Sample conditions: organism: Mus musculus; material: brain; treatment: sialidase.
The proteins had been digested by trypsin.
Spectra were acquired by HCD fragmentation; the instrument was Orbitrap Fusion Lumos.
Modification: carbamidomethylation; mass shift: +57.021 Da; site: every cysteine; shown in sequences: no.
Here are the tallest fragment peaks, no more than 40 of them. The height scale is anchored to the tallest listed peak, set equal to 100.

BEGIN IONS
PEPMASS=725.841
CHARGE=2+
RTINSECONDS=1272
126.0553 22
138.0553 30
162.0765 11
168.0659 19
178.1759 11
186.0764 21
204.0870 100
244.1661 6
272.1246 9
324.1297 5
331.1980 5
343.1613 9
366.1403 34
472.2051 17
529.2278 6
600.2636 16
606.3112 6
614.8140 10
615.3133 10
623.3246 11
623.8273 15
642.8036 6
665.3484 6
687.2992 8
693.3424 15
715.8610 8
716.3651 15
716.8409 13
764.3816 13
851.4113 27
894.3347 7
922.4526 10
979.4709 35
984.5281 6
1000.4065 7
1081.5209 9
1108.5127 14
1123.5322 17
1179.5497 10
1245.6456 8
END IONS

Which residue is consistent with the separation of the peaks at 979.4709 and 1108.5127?
Observed difference: 129.0418. Matching residue: glutamate (E). Residue mass: 129.0426.

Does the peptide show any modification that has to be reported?
No.

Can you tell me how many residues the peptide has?
Residue count: 16.

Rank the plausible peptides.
{"AAEAEGASASSTSSPK": 0.99}

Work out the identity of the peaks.
244.1661 y2 | 272.1246 b3 | 331.1980 y3 | 343.1613 b4 | 472.2051 b5 | 529.2278 b6 | 600.2636 b7 | 606.3112 y6 | 687.2992 b8 | 693.3424 y7 | 764.3816 y8 | 851.4113 y9 | 922.4526 y10 | 979.4709 y11 | 1108.5127 y12 | 1179.5497 y13